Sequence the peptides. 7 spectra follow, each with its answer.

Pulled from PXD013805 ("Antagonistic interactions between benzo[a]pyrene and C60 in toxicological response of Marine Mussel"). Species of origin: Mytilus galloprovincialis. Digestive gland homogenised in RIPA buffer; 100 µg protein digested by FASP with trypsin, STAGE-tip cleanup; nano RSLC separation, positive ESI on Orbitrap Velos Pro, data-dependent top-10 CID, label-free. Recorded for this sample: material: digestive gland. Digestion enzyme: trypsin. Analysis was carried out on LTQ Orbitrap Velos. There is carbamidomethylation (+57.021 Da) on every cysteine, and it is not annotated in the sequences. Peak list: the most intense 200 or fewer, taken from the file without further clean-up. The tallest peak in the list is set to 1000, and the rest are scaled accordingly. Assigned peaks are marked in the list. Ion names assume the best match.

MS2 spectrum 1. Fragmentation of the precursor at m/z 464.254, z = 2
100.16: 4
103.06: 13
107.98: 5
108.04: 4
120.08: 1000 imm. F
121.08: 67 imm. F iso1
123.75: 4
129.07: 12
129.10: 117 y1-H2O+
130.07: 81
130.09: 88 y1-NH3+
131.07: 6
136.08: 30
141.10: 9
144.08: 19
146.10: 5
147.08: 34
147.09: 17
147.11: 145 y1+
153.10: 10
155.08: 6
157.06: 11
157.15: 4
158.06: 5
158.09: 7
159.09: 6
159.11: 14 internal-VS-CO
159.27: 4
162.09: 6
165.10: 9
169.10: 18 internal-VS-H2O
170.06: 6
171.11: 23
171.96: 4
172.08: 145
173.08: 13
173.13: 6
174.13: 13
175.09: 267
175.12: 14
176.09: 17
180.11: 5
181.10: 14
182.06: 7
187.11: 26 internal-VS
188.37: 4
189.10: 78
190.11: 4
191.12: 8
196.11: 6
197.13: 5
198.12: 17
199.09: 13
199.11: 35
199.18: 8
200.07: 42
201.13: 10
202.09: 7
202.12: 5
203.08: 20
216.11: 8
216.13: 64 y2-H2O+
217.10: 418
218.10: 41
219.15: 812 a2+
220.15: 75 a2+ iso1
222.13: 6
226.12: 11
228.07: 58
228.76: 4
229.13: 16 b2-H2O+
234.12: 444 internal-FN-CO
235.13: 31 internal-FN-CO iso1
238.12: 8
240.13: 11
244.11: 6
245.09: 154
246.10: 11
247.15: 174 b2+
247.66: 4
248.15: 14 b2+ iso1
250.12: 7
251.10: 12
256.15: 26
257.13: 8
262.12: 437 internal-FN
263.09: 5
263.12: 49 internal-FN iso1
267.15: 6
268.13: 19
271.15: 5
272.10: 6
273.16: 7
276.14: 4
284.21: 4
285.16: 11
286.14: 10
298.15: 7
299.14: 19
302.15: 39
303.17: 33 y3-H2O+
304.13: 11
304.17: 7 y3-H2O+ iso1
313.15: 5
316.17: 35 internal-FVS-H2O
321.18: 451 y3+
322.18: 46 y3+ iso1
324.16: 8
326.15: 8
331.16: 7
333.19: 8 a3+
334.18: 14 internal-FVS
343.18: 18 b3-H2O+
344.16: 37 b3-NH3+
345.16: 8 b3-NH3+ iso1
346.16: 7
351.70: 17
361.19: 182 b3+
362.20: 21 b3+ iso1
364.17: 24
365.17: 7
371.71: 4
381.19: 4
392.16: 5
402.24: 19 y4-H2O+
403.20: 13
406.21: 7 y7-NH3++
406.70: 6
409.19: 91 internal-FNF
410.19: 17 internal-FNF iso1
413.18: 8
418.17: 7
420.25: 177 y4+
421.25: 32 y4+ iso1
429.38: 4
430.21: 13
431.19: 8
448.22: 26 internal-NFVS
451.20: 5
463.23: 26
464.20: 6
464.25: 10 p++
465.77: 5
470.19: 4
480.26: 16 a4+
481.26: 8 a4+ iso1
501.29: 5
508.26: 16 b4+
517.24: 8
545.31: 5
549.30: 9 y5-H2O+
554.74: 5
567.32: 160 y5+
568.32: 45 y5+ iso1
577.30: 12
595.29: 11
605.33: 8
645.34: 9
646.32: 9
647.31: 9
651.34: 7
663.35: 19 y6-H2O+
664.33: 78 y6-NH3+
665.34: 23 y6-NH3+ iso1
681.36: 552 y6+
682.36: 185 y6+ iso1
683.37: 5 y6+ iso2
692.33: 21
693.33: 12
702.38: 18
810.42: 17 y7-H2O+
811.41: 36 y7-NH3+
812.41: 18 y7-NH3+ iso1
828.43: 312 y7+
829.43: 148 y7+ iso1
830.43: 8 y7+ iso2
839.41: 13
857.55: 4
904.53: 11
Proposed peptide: VFNFVSSK
Estimated confidence: 99%
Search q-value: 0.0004
Source protein: Large ribosomal subunit protein eL24 (MGAL_10B009541, A0A8B6C757)
Species: Mytilus galloprovincialis

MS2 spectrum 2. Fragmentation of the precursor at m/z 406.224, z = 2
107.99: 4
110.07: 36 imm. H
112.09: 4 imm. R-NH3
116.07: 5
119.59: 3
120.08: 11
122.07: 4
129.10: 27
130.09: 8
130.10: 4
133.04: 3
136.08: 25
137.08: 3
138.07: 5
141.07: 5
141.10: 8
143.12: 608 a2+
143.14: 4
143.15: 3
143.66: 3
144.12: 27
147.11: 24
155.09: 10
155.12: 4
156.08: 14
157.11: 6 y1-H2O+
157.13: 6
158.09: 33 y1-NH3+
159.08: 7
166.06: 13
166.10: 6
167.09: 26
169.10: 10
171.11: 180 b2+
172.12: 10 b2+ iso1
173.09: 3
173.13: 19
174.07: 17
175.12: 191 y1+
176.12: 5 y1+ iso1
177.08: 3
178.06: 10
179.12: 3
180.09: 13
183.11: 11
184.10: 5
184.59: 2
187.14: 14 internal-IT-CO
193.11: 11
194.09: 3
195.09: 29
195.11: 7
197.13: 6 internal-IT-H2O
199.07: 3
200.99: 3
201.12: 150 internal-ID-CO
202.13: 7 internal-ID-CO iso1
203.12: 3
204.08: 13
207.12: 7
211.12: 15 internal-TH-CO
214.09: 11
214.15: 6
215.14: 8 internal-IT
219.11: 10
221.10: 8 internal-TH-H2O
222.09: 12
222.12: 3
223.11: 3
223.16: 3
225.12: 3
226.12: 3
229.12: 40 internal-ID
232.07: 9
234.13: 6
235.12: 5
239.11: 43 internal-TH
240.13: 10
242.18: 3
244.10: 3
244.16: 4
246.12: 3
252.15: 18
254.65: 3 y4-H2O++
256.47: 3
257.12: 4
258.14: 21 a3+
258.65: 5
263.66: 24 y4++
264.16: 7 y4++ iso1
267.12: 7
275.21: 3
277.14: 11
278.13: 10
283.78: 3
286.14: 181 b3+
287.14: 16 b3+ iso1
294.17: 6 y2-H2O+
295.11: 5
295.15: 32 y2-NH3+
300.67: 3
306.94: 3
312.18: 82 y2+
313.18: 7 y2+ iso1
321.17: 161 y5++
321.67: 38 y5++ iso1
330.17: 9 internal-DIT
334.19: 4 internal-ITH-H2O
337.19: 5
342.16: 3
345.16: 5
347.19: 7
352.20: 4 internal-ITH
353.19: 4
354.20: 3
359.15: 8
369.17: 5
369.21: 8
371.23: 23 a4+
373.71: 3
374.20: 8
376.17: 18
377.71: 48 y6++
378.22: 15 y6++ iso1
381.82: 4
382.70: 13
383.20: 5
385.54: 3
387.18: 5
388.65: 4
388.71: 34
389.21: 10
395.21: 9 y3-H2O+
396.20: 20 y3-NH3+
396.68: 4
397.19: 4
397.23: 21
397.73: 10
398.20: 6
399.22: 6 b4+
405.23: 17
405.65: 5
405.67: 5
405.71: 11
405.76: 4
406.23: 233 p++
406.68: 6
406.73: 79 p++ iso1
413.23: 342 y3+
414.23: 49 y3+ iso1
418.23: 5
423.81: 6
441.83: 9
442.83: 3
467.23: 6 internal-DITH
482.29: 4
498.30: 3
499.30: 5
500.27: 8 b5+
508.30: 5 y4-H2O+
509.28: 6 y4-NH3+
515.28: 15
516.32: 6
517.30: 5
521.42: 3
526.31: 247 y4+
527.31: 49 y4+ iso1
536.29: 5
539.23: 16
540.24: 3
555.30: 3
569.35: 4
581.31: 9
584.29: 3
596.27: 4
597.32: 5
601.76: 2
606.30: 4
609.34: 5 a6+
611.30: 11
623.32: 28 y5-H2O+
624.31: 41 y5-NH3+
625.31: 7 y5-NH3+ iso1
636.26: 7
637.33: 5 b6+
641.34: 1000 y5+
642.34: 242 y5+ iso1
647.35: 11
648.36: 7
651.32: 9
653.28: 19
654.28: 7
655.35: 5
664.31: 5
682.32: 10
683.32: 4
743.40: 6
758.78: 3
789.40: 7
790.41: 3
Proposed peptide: GIDITHR
Estimated confidence: 99%
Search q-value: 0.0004
Source protein: Large subunit ribosomal protein L18e (MGAL_10B006662, A0A8B6FZD9)
Species: Mytilus galloprovincialis

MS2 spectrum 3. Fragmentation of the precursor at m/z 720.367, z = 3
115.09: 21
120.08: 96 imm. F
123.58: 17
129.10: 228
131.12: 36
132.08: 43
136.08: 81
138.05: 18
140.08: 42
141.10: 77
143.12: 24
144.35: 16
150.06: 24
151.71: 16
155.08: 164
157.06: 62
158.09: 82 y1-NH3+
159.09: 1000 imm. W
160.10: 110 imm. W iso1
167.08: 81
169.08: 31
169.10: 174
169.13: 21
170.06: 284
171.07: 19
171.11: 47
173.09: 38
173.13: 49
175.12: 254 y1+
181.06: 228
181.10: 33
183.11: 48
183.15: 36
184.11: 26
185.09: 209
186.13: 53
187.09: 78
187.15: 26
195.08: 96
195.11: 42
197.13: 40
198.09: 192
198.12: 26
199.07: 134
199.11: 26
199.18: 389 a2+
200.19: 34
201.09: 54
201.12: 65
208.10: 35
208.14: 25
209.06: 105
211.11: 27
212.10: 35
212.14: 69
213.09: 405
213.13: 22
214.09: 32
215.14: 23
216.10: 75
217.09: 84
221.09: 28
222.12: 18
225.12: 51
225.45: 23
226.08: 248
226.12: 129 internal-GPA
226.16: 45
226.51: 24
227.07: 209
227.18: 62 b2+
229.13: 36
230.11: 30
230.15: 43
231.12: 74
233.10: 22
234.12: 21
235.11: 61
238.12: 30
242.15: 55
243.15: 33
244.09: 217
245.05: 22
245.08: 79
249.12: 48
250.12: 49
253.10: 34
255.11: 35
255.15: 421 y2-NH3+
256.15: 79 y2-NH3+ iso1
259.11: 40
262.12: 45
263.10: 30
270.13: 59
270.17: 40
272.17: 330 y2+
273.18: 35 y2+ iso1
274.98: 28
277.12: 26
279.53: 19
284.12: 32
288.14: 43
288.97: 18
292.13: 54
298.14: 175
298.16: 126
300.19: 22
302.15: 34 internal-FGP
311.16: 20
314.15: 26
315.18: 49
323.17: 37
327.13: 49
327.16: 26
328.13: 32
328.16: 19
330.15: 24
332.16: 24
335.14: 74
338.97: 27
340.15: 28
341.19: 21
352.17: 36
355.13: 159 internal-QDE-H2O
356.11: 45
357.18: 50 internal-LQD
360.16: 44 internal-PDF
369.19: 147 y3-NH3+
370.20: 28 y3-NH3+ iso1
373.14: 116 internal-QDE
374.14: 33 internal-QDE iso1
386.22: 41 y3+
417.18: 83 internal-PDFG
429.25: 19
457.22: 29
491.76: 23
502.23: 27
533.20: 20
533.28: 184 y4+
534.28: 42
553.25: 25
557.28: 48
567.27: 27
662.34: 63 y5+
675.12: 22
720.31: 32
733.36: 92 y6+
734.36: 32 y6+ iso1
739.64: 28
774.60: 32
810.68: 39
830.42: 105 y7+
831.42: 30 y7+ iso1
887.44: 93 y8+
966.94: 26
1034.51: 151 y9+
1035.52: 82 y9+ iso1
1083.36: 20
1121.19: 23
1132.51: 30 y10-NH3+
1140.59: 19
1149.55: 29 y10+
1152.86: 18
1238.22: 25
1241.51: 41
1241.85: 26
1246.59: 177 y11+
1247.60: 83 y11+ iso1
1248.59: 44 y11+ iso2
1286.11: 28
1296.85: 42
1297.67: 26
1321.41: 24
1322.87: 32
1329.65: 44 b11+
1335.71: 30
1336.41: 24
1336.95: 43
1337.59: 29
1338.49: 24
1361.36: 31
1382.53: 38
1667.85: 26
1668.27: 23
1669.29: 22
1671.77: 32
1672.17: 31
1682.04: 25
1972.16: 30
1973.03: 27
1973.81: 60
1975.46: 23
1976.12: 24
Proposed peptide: ILQDEWKPDFGPAEFNPR
Estimated confidence: 99%
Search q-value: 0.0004
Source protein: Formimidoyltransferase-cyclodeaminase (MGAL_10B006279, A0A8B6BG81)
Species: Mytilus galloprovincialis

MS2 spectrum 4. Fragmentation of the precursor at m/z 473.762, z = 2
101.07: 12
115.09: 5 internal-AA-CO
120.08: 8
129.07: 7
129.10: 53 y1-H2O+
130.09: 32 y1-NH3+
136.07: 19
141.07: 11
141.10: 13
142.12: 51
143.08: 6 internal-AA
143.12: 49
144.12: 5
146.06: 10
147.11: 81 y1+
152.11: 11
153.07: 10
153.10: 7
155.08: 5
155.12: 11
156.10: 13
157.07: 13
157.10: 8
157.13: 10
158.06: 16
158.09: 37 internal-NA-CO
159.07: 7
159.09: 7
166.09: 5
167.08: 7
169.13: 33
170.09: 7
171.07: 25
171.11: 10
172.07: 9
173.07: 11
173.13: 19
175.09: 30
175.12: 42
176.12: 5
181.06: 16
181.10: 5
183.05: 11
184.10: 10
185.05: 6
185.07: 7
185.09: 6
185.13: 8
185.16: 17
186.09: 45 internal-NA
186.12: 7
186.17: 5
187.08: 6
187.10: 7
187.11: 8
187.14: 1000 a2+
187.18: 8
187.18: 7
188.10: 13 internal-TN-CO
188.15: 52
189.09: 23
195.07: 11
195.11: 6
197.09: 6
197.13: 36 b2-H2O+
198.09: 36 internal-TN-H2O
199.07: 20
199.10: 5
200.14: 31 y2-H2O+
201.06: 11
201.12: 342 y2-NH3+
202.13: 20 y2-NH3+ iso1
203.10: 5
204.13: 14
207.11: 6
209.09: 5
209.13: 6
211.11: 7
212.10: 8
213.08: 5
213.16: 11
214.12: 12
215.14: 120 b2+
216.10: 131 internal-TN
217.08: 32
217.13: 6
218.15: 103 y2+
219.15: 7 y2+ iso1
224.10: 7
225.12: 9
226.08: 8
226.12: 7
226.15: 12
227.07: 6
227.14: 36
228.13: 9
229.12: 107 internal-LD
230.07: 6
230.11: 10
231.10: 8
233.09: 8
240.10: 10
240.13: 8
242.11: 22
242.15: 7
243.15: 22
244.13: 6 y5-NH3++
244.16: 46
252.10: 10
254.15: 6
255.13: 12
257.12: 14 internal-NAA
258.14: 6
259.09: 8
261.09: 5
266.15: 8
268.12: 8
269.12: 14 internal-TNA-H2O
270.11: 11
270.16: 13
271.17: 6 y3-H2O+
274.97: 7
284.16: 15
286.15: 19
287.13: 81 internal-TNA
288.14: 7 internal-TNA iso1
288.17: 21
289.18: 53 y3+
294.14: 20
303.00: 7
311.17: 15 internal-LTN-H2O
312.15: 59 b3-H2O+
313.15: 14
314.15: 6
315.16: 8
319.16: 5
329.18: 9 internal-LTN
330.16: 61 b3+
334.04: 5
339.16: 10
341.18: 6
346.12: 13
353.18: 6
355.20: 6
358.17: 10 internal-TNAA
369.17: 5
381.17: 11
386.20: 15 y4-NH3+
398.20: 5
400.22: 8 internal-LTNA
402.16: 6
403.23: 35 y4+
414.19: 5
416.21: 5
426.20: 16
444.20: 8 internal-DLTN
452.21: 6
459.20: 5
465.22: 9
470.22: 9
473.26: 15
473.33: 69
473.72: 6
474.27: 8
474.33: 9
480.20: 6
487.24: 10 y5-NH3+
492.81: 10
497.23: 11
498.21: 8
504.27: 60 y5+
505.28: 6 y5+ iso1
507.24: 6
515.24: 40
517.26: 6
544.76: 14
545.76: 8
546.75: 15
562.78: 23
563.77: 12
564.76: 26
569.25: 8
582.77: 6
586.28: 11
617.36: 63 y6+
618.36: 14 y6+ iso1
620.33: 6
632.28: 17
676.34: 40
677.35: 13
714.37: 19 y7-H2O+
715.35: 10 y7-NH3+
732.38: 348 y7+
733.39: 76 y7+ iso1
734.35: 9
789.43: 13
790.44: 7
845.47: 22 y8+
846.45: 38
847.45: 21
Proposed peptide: TLDLTNAAK
Estimated confidence: 99%
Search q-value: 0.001
Source protein: Tubulin polymerization-promoting protein family member 3 (MGAL_10B070910, A0A8B6EIH5)
Species: Mytilus galloprovincialis

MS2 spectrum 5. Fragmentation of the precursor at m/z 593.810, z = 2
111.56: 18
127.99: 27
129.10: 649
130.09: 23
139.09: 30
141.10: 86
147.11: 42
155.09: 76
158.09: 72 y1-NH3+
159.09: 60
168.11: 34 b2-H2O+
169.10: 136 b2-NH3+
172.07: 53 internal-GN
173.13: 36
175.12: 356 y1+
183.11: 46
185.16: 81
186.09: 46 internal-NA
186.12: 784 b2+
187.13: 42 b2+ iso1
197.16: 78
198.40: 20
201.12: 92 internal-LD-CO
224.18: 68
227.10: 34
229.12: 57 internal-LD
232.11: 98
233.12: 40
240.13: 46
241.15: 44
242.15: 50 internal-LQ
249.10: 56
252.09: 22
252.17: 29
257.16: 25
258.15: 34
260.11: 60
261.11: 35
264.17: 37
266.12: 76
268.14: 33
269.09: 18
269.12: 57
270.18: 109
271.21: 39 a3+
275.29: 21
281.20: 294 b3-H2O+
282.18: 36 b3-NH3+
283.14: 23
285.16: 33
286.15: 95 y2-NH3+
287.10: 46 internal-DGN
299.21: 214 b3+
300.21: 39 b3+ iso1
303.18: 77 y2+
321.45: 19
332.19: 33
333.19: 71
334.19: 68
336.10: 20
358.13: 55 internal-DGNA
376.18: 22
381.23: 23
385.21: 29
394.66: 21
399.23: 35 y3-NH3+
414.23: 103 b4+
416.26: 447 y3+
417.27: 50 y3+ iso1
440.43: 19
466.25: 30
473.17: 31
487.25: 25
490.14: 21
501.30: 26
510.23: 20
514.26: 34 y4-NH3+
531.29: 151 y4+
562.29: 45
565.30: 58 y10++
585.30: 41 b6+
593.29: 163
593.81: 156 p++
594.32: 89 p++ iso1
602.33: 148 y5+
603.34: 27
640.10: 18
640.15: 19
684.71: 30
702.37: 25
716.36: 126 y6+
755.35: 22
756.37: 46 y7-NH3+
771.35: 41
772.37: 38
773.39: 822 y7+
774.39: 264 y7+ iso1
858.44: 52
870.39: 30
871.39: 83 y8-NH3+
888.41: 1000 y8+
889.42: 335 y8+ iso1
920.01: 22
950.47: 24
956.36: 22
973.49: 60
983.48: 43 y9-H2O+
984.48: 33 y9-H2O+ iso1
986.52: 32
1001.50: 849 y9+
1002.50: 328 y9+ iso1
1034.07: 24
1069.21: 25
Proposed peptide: GKLDGNADLQR
Estimated confidence: 99%
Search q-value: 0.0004

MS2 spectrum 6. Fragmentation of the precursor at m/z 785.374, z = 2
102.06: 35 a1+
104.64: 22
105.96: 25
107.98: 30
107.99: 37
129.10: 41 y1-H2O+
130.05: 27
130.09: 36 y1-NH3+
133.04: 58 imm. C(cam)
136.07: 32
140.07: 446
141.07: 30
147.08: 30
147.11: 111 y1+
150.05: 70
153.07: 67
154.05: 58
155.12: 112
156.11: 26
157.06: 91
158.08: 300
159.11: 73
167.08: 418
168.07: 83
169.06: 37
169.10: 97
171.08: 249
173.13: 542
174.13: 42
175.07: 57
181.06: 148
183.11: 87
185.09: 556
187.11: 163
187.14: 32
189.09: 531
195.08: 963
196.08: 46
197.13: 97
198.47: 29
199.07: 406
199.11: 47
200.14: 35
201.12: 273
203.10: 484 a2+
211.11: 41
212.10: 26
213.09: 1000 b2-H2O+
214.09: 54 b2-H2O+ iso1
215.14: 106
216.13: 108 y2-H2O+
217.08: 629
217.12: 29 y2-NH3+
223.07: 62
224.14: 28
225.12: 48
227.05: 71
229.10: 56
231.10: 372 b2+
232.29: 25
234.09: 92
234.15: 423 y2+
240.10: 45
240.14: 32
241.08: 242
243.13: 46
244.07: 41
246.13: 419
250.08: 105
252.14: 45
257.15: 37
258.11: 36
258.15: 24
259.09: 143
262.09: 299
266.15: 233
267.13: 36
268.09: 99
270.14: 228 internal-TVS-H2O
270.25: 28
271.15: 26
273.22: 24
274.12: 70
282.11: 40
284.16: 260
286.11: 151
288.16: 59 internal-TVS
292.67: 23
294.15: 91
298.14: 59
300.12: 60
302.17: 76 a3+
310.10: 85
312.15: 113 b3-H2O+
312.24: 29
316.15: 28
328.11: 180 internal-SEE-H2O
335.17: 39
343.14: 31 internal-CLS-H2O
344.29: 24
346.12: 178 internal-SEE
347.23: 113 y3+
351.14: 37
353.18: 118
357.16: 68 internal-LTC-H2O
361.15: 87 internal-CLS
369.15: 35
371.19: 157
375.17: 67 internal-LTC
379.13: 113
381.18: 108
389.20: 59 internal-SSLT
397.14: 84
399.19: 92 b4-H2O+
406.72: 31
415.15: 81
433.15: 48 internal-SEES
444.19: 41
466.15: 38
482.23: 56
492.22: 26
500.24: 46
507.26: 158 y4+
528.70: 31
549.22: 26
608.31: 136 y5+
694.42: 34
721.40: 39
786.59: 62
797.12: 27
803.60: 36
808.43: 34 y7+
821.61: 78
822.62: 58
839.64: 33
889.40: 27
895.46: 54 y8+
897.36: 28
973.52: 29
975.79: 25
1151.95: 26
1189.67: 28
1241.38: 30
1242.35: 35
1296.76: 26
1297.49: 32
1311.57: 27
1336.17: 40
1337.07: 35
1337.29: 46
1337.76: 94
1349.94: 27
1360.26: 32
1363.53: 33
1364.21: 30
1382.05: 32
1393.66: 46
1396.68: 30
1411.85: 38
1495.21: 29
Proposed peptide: ETVSEESSLTCLSK
Estimated confidence: 99%
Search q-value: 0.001
Source protein: Elongation factor 2 (MGAL_10B026869, A0A8B6EYD8)
Species: Mytilus galloprovincialis

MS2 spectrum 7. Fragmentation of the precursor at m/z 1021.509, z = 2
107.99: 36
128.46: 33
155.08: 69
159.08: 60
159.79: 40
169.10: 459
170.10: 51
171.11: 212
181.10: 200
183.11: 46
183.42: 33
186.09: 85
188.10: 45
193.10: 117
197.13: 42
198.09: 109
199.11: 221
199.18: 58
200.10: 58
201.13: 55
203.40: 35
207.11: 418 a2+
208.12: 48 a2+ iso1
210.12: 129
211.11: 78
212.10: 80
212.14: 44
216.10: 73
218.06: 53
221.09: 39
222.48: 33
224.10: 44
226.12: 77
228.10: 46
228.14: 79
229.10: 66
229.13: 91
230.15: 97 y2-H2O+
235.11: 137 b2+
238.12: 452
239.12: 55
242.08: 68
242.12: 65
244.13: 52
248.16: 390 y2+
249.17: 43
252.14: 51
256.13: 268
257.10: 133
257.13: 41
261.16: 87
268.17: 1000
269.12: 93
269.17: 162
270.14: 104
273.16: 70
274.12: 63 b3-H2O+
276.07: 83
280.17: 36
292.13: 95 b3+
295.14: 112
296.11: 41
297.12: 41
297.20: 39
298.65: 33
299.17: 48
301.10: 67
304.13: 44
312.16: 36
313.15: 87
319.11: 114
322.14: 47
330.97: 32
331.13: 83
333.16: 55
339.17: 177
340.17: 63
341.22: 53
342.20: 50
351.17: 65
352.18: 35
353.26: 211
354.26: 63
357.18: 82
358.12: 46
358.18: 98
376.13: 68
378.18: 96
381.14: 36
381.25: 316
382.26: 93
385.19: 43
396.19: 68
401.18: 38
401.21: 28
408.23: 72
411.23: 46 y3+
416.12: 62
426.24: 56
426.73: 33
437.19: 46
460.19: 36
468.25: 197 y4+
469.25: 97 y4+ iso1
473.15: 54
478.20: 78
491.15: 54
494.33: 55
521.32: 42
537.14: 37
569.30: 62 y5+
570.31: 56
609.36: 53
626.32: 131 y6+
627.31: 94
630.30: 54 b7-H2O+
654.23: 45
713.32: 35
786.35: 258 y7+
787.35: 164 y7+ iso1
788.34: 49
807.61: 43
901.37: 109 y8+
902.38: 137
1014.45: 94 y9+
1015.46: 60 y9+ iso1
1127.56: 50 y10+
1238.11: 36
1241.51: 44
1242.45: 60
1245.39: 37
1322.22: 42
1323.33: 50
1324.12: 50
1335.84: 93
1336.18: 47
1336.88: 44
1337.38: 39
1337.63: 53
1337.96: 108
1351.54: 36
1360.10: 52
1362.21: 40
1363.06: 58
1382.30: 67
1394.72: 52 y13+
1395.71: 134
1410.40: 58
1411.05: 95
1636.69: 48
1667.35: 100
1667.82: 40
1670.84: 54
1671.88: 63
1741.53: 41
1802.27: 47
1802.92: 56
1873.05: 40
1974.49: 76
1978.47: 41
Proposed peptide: SFGPTGTPAVIIDCGTGYTK
Estimated confidence: 99%
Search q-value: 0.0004
Source protein: Actin-related protein 3 (MGAL_10B075823, A0A8B6HDJ4)
Species: Mytilus galloprovincialis